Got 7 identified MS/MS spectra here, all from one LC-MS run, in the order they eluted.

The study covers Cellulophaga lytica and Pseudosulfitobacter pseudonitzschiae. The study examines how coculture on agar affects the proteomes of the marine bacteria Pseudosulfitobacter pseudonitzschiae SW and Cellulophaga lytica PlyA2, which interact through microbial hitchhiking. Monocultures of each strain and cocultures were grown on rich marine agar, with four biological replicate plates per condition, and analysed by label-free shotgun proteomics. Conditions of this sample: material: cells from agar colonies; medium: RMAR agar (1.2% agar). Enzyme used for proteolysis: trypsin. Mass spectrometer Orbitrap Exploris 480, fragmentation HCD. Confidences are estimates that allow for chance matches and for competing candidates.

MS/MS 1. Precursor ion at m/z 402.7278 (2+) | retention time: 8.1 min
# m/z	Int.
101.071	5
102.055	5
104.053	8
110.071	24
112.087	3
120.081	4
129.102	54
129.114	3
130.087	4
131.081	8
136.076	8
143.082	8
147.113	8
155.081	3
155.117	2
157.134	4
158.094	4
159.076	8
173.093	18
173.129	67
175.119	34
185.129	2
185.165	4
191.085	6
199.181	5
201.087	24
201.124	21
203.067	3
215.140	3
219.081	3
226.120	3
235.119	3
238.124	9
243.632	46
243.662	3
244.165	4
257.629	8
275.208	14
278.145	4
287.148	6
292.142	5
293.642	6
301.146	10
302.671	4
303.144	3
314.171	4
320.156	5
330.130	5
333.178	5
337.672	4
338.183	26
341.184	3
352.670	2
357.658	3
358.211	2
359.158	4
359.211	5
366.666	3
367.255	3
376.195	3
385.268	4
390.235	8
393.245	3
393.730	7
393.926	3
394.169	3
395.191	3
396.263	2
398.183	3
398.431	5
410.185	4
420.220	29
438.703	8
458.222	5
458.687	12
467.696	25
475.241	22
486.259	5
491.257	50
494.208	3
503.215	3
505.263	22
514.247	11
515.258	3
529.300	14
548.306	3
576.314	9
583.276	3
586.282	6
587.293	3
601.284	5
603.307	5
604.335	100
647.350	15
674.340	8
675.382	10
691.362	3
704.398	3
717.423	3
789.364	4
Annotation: 147.113 [y1 +K], 275.208 [y2 +K], 390.235 [y3 +D], 505.263 [y4 +D], 604.335 [y5 +V], 302.671 [y5(2+)], 717.423 [y6 +L], 359.211 [y6(2+)], 201.124 [b2 +SL], 129.102 [y1-H2O], 130.087 [y1-NH3], 173.129 [a2], 330.130 [int(VDD)], 359.158 [int(DDK)], 458.222 [int(VDDK)]
Call: SLVDDKK - confident, 99%
Modifications: none
Matched intensity: 32%
Organism: Cellulophaga lytica
Residues the ladder does not order: none
Apparently also in the isolation window: YRGHSMSDAQHYR [z=4] - 175.119 [y1], 338.183 [y2], 475.241 [y3], 601.284 [b5], 674.340 [y5], 789.364 [y6]

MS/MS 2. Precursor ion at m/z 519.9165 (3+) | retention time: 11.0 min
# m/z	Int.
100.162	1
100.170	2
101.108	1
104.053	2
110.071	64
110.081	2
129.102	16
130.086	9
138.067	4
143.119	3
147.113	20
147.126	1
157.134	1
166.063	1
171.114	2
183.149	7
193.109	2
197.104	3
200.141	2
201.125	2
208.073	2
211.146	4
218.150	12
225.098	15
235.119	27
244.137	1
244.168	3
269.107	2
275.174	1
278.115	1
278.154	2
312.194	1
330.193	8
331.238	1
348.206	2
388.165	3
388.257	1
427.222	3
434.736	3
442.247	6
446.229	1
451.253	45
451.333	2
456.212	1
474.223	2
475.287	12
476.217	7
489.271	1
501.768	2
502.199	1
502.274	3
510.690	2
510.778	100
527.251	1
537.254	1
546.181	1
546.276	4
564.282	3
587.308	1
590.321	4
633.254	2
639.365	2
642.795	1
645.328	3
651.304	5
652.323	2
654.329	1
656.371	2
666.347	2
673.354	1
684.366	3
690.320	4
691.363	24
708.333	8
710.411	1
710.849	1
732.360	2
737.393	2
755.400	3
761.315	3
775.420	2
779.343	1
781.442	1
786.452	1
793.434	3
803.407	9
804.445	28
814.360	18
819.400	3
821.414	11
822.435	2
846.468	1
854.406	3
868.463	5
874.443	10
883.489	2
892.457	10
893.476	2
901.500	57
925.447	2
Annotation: 147.113 [y1 +K], 218.150 [y2 +A], 275.174 [y3 +G], 489.271 [y5 +VD], 732.360 [y7 +DQ], 819.400 [y8 +S], 645.328 [y13(2+)], 710.849 [y14(2+) +M], 269.107 [b2 +HM], 129.102 [y1-H2O], 130.086 [y1-NH3], 200.141 [y2-H2O], 201.125 [y2-NH3], 101.108 [imm. K], 104.053 [imm. M], 110.071 [imm. H]
Call: HMGGKDLSDQVDGAK - confident, 99%
Modifications: none
Matched intensity: 21%
Organism: Cellulophaga lytica
Residues the ladder does not order: G3-L7, D9-Q10, V11-D12
Apparently also in the isolation window: HPLTDSGLAK [z=2] - 235.119 [b2], 331.238 [y3], 348.206 [b3], 388.257 [y4], 564.282 [b5], 590.321 [y6], 691.363 [y7], 708.333 [b7], 892.457 [b9]

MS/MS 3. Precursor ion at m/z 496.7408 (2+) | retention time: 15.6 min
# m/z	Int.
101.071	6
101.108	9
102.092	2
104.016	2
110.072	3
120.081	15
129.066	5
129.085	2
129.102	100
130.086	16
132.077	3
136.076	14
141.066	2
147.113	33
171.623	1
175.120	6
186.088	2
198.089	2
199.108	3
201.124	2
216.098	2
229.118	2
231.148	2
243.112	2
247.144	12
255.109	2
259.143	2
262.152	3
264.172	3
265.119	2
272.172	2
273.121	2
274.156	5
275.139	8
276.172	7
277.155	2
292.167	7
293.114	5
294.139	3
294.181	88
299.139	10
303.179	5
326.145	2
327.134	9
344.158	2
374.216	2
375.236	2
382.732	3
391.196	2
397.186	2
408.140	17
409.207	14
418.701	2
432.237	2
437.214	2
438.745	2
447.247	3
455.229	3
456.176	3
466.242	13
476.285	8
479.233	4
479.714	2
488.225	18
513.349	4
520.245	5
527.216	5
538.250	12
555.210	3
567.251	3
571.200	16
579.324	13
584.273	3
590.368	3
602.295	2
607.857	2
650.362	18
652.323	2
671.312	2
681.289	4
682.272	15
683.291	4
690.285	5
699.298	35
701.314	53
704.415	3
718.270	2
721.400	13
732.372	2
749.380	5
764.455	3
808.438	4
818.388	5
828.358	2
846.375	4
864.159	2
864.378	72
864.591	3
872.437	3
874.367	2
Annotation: 147.113 [y1 +K], 294.181 [y2 +F], 409.207 [y3 +D], 538.250 [y4 +E], 701.314 [y5 +Y], 864.378 [y6 +Y], 292.167 [b2 +KY], 455.229 [b3 +Y], 584.273 [b4 +E], 699.298 [b5 +D], 846.375 [b6 +F], 129.102 [y1-H2O], 130.086 [y1-NH3], 276.172 [y2-H2O], 277.155 [y2-NH3], 391.196 [y3-H2O], 520.245 [y4-H2O], 274.156 [b2-H2O], 275.139 [b2-NH3], 437.214 [b3-H2O], 567.251 [b4-NH3], 681.289 [b5-H2O], 682.272 [b5-NH3], 828.358 [b6-H2O], 101.108 [a1], 264.172 [a2], 488.225 [prec-NH3(2+)], 265.119 [int(YE-CO)], 293.114 [int(YE)], 299.139 [int(YY-CO)], 327.134 [int(YY)], 408.140 [int(YED)], 456.176 [int(YYE)], 555.210 [int(YEDF)], 571.200 [int(YYED)], 120.081 [imm. F], 136.076 [imm. Y]
Call: KYYEDFK - confident, 99%
Modifications: none
Matched intensity: 73%
Organism: Cellulophaga lytica
Residues the ladder does not order: none
Apparently also in the isolation window: GAGSAALYGAR [z=2] - 129.066 [b2], 175.120 [y1], 186.088 [b3], 273.121 [b4], 303.179 [y3], 344.158 [b5], 466.242 [y4], 579.324 [y5], 650.362 [y6], 721.400 [y7]

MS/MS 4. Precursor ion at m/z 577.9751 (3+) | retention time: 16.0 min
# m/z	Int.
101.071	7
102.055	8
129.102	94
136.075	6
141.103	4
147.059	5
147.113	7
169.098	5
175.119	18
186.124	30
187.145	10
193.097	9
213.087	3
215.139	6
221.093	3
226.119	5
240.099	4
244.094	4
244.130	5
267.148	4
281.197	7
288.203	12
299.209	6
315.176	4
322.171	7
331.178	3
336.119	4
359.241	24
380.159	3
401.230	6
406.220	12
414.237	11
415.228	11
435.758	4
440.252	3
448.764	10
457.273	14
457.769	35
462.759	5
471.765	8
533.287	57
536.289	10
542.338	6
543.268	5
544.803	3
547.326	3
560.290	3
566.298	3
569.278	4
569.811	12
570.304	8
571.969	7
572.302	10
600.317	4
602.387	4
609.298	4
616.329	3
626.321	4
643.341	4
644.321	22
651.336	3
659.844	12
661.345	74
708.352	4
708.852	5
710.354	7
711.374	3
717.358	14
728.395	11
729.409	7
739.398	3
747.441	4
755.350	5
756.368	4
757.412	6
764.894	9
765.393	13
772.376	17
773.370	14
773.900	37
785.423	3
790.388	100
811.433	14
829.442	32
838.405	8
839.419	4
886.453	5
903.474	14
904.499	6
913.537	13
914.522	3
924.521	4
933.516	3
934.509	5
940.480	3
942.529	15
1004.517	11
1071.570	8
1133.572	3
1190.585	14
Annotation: 175.119 [y1 +R], 288.203 [y2 +I], 359.241 [y3 +A], 533.287 [y4 +C[+71.0371]], 267.148 [y4(2+)], 661.345 [y5 +Q], 331.178 [y5(2+)], 790.388 [y6 +E], 903.474 [y7 +I], 1004.517 [y8 +T], 1133.572 [y9 +E], 1190.585 [y10 +G], 659.844 [y11(2+) +K], 717.358 [y12(2+) +D], 773.900 [y13(2+) +L], 186.124 [b2 +GK], 299.209 [b3 +L], 414.237 [b4 +D], 728.395 [b7 +KGE], 829.442 [b8 +T], 415.228 [b8(2+)], 942.529 [b9 +I], 471.765 [b9(2+)], 1071.570 [b10 +E], 536.289 [b10(2+)], 600.317 [b11(2+) +Q], 644.321 [y5-NH3], 772.376 [y6-H2O], 773.370 [y6-NH3], 886.453 [y7-NH3], 651.336 [y11-NH3(2+)], 708.352 [y12-H2O(2+)], 764.894 [y13-H2O(2+)], 765.393 [y13-NH3(2+)], 169.098 [b2-NH3], 281.197 [b3-H2O], 141.103 [b3-H2O(2+)], 711.374 [b7-NH3], 811.433 [b8-H2O], 406.220 [b8-H2O(2+)], 924.521 [b9-H2O], 462.759 [b9-H2O(2+)], 571.969 [prec-H2O(3+)], 572.302 [prec-NH3(3+)], 187.145 [int(TI-CO)], 215.139 [int(TI)], 244.130 [int(DK)], 101.071 [imm. Q], 102.055 [imm. E], 708.852 [y12-H2O(2+) iso1]
Call: GKLDKGETIEQC[+71.0371]AIR - fairly confident, 90%
Organism: Cellulophaga lytica

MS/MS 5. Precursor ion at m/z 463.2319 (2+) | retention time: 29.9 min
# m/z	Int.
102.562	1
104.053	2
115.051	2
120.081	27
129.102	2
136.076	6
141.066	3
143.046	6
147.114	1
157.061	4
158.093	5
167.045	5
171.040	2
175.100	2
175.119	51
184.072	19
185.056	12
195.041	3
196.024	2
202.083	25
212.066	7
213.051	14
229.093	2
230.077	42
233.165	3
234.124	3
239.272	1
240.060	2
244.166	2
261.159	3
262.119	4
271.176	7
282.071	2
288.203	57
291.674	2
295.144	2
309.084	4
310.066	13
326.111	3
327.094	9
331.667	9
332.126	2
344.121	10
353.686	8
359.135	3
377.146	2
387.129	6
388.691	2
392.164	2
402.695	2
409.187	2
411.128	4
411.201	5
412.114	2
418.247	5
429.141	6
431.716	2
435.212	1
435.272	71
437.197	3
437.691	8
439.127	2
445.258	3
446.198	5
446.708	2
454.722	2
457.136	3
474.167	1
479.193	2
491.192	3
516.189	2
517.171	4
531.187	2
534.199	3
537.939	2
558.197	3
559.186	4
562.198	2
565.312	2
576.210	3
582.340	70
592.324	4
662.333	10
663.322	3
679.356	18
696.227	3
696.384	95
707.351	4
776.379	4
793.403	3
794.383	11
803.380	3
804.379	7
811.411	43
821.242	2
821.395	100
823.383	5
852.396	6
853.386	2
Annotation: 175.119 [y1 +R], 288.203 [y2 +L], 435.272 [y3 +F], 582.340 [y4 +F], 291.674 [y4(2+)], 696.384 [y5 +N], 811.411 [y6 +D], 230.077 [b2 +ND], 344.121 [b3 +N], 491.192 [b4 +F], 158.093 [y1-NH3], 271.176 [y2-NH3], 418.247 [y3-NH3], 565.312 [y4-NH3], 679.356 [y5-NH3], 793.403 [y6-H2O], 794.383 [y6-NH3], 212.066 [b2-H2O], 213.051 [b2-NH3], 326.111 [b3-H2O], 327.094 [b3-NH3], 474.167 [b4-NH3], 202.083 [a2], 454.722 [prec-NH3(2+)], 233.165 [int(FL-CO)], 234.124 [int(NF-CO)], 261.159 [int(FL)], 262.119 [int(NF)], 295.144 [int(FF)], 377.146 [int(DNF)], 409.187 [int(NFF)], 120.081 [imm. F]
Call: NDNFFLR - confident, 99%
Modifications: none
Matched intensity: 63%
Organism: Cellulophaga lytica
Residues the ladder does not order: none

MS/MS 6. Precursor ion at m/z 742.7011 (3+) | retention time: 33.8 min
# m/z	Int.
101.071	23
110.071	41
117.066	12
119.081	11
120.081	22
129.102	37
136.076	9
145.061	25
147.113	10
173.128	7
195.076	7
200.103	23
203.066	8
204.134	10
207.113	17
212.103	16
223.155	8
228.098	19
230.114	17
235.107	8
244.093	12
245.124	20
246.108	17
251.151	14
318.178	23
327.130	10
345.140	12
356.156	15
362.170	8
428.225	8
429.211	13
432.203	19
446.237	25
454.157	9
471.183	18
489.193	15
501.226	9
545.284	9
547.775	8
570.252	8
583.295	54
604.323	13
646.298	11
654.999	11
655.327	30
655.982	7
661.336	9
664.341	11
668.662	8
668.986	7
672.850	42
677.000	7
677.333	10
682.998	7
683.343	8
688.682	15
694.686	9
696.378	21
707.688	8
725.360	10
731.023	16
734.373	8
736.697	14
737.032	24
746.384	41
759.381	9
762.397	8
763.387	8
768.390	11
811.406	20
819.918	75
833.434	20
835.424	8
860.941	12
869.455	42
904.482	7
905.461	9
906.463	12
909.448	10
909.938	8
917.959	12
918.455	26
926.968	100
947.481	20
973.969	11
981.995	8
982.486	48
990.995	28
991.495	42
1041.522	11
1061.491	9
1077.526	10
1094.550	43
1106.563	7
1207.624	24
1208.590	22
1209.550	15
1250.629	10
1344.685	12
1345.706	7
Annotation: 147.113 [y1 +K], 204.134 [y2 +G], 318.178 [y3 +N], 446.237 [y4 +Q], 583.295 [y5 +H], 696.378 [y6 +L], 833.434 [y7 +H], 947.481 [y8 +N], 1094.550 [y9 +F], 547.775 [y9(2+)], 1207.624 [y10 +I], 604.323 [y10(2+)], 1344.685 [y11 +H], 672.850 [y11(2+)], 746.384 [y12(2+) +F], 819.918 [y13(2+) +F], 869.455 [y14(2+) +V], 926.968 [y15(2+) +D], 990.995 [y16(2+) +Q], 1041.522 [y17(2+) +T], 694.686 [y17(3+)], 145.061 [b2 +SG], 246.108 [b3 +T], 489.193 [b5 +QD], 129.102 [y1-H2O], 428.225 [y4-H2O], 429.211 [y4-NH3], 1077.526 [y9-NH3], 664.341 [y11-NH3(2+)], 811.406 [y13-NH3(2+)], 860.941 [y14-NH3(2+)], 917.959 [y15-H2O(2+)], 918.455 [y15-NH3(2+)], 981.995 [y16-H2O(2+)], 982.486 [y16-NH3(2+)], 228.098 [b3-H2O], 356.156 [b4-H2O], 471.183 [b5-H2O], 570.252 [b6-H2O], 501.226 [b9-H2O(2+)], 117.066 [a2], 736.697 [prec-H2O(3+)], 737.032 [prec-NH3(3+)], 212.103 [int(TQ-H2O)], 223.155 [int(HI-CO)], 230.114 [int(TQ)], 244.093 [int(QD)], 251.151 [int(HI)], 327.130 [int(TQD-H2O)], 345.140 [int(TQD)], 362.170 [int(DVF)], 432.203 [int(FFH)], 545.284 [int(FFHI)], 101.071 [imm. Q], 110.071 [imm. H], 120.081 [imm. F], 991.495 [y16(2+) iso1]
Call: SGTQDVFFHIFNHLHQNGK - confident, 99%
Modifications: none
Matched intensity: 73%
Organism: Cellulophaga lytica
Residues the ladder does not order: S1-G2

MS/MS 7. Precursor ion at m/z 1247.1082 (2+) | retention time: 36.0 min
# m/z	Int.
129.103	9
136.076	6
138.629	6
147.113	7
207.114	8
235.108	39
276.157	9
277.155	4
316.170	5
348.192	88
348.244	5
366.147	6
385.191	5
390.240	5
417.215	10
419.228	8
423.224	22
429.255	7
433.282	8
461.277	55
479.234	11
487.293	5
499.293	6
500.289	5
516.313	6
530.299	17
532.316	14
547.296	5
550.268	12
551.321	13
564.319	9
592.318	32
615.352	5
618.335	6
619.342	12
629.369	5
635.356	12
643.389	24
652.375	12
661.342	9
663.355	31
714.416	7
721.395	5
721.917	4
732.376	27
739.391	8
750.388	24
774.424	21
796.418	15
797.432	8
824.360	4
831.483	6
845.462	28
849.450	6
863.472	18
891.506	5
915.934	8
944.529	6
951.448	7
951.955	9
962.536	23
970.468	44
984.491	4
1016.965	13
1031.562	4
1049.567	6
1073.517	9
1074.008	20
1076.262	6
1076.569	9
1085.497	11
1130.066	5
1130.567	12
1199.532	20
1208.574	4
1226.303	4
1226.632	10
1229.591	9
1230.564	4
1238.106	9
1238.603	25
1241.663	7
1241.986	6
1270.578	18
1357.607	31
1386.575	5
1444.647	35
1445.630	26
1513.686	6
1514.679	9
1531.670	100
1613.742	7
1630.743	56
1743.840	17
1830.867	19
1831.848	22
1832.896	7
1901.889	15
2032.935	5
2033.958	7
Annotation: 147.113 [y1 +K], 276.157 [y2 +E], 423.224 [y3 +F], 551.321 [y4 +K], 652.375 [y5 +T], 739.391 [y6 +S], 796.418 [y7 +G], 970.468 [y8 +C[+71.0371]], 1085.497 [y9 +D], 1199.532 [y10 +N], 1270.578 [y11 +A], 1357.607 [y12 +S], 1444.647 [y13 +S], 1531.670 [y14 +S], 1630.743 [y15 +V], 1743.840 [y16 +L], 1830.867 [y17 +S], 915.934 [y17(2+)], 1901.889 [y18 +A], 951.448 [y18(2+)], 2032.935 [y19 +M], 1016.965 [y19(2+)], 1073.517 [y20(2+) +L], 1130.066 [y21(2+) +L], 235.108 [b2 +AY], 348.192 [b3 +L], 461.277 [b4 +L], 592.318 [b5 +M], 663.355 [b6 +A], 750.388 [b7 +S], 863.472 [b8 +L], 962.536 [b9 +V], 1049.567 [b10 +S], 129.103 [y1-H2O], 721.395 [y6-H2O], 732.376 [b7-H2O], 845.462 [b8-H2O], 944.529 [b9-H2O], 1031.562 [b10-H2O], 207.114 [a2], 433.282 [a4], 564.319 [a5], 635.356 [a6], 1238.106 [prec-H2O(2+)], 1238.603 [prec-NH3(2+)], 277.155 [int(YL)], 316.170 [int(LMA)], 390.240 [int(YLL)], 429.255 [int(LLMA)], 136.076 [imm. Y], 951.955 [y18(2+) iso1], 1130.567 [y21(2+) iso1]
Call: AYLLMASLVSSSANDC[+71.0371]GSTKFEK - fairly confident, 90%
Organism: Cellulophaga lytica